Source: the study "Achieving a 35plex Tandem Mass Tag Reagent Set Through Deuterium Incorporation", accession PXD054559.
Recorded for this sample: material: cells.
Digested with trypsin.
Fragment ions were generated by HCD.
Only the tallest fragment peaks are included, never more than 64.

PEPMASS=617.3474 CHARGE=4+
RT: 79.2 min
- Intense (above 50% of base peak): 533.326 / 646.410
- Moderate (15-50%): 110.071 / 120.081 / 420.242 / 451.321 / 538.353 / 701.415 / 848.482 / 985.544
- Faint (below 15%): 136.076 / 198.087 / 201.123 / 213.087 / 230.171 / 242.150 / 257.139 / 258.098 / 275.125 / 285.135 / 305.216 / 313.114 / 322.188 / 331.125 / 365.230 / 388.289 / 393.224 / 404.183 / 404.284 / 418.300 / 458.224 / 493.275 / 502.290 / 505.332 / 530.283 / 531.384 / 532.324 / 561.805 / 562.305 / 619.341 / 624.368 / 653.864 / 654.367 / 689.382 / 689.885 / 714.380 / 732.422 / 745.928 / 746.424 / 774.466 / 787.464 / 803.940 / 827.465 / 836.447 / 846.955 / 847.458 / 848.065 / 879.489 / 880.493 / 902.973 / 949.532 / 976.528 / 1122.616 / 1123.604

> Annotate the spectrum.
110.071 = immonium H | 120.081 = immonium F | 136.076 = immonium Y | 242.150 = int(IQ) | 257.139 = int(HF-28) | 275.125 = int(HH) | 285.135 = int(HF) | 305.216 = tag ion | 313.114 = int(QSD-18) | 322.188 = int(ALH) | 331.125 = int(QSD) | 393.224 = int(AALH) | 420.242 = b1 | 451.321 = y1 | 493.275 = y5^2+ | 505.332 = a2 | 533.326 = b2 | 538.353 = y2 | 561.805 = y6^2+ | 562.305 = y6^2+ 13C | 646.410 = b3 | 653.864 = y8^2+ | 654.367 = y8^2+ 13C | 689.382 = y9^2+ | 689.885 = y9^2+ 13C | 701.415 = y3 | 745.928 = y10^2+ | 774.466 = b4 | 846.955 = y12^2+ | 847.458 = y12^2+ 13C | 848.482 = y4 | 976.528 = b6 | 985.544 = y5

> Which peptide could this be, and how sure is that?
[TMTpro]-DLIQSDIAALHHFYSK[TMTpro]
Assignment confidence: 99%
Other candidates: none in contention

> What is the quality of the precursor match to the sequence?
The deviation from the calculated m/z of 617.3464 is +1.7 ppm.